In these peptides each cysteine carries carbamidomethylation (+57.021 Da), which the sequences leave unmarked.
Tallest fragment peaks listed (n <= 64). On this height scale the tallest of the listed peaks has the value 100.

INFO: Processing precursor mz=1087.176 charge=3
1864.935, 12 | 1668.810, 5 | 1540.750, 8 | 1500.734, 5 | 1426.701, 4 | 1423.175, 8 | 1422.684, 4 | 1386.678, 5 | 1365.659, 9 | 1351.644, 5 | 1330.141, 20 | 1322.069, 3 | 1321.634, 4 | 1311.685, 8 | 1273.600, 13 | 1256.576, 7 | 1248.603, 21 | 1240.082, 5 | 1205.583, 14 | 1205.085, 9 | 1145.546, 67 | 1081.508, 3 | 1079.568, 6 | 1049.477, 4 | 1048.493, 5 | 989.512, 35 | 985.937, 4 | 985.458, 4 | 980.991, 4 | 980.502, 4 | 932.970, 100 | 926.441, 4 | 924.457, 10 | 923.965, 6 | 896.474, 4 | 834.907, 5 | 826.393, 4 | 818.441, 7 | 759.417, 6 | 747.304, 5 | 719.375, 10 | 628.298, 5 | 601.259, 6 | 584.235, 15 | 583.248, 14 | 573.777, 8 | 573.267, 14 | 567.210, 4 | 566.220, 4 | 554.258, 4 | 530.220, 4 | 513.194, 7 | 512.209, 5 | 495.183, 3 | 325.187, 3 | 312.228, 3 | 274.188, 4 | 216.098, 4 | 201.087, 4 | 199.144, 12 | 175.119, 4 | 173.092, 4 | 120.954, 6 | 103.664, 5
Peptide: EATNNAYSN[+0.9840]TEVIHDVNIQPDDVSATGEVR (confidence 0.90)
Modified residues: deamidation on N9
Calculated mass: 3258.4913 Da
Measured neutral mass: 3258.506 Da
Assignments:
- 173.092: a2
- 175.119: y1
- 201.087: b2
- 216.098: int(TN)
- 274.188: y2
- 512.209: b5-H2O
- 513.194: b5-NH3
- 530.220: b5
- 573.267: y11++
- 583.248: b6-H2O
- 584.235: b6-NH3
- 601.259: b6
- 628.298: y12-H2O++
- 719.375: y7
- 747.304: b7-NH3
- 818.441: y8
- 926.441: y17++
- 985.458: b18-NH3++
- 1048.493: y10
- 1049.477: b19-NH3++
- 1081.508: p-NH3+++
- 1145.546: y11
- 1205.085: y22++
- 1205.583: y22++ M+1
- 1240.082: y23-NH3++
- 1248.603: y23++
- 1256.576: y12-NH3
- 1273.600: y12
- 1321.634: y24-NH3++
- 1330.141: y24++
- 1365.659: y25++
- 1386.678: y13
- 1422.684: y26++
- 1423.175: y26++ M+1
- 1500.734: y14

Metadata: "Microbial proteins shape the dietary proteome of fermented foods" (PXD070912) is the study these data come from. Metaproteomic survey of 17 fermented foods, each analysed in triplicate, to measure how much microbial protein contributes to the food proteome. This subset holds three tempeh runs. Recorded for this sample: material: tempeh; extract: SDS lysate, S-Trap tryptic peptides. Proteins were cut into peptides with trypsin. Fragmentation: HCD; instrument: Orbitrap Exploris 480.